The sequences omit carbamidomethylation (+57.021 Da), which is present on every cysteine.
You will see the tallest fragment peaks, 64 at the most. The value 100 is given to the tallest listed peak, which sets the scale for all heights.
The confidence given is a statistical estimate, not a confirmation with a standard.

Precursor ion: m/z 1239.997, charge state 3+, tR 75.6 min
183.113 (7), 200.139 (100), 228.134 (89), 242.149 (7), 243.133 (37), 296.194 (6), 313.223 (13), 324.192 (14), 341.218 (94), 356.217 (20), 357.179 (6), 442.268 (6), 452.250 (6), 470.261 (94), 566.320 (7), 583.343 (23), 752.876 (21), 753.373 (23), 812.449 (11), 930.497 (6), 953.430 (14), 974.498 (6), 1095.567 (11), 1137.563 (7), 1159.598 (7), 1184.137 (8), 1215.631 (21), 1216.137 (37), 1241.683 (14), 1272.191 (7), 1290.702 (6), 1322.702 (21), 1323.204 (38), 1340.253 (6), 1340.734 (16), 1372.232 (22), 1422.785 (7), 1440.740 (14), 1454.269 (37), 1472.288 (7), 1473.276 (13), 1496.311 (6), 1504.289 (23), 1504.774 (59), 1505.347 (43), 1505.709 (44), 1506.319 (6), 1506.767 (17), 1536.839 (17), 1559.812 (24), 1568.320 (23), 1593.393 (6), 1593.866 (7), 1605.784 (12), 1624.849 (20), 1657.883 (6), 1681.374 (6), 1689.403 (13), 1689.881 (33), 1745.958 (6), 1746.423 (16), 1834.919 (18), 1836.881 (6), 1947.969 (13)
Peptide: NLLEIQTYVTILQQIIQTTPQAAAITSGM[Oxidation]REEK, probability 0.99
Modified residues: oxidation on M29 | Elemental formula: C162H273N43O54S | Theoretical neutral mass: 3716.9659 Da | Explained intensity: 69% | Bond coverage: 17 of 32 | Protein's organism: Bos taurus | Neutral mass: 3716.969 Da
Annotation:
a2	200.139
b3	341.218
b4	470.261
b2	228.134
y24++ isotope	1323.204
internal-LE	243.133
y22++ isotope	1216.137
y28-NH3++	1559.812
b5	583.343
y14++ isotope	753.373
y28++	1568.320
y27++	1504.289
y25++	1372.232
y22++	1215.631
y24++	1322.702
y14++	752.876
y29++	1624.849
internal-LLE	356.217
y17	1834.919
b3-NH3	324.192
y8	953.430
y14-CH4SO	1440.740
y18	1947.969
a3	313.223
y30++	1689.403
y15	1605.784
b7	812.449
y23++	1272.191
y10	1137.563
y27-CH4SO++	1472.288
b5-NH3	566.320
internal-IQ	242.149
a4	442.268
b4-H2O	452.250
y24-CH4SO++	1290.702
y18++	974.498
b14	1657.883
y31++	1745.958

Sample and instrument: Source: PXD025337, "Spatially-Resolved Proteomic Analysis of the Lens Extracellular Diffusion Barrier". organism=Bos taurus. Sample conditions: material: lens cortex (laser capture microdissected). Cleavage enzyme: trypsin. Mass spectrometer: Q Exactive Plus. Fragmentation method: HCD.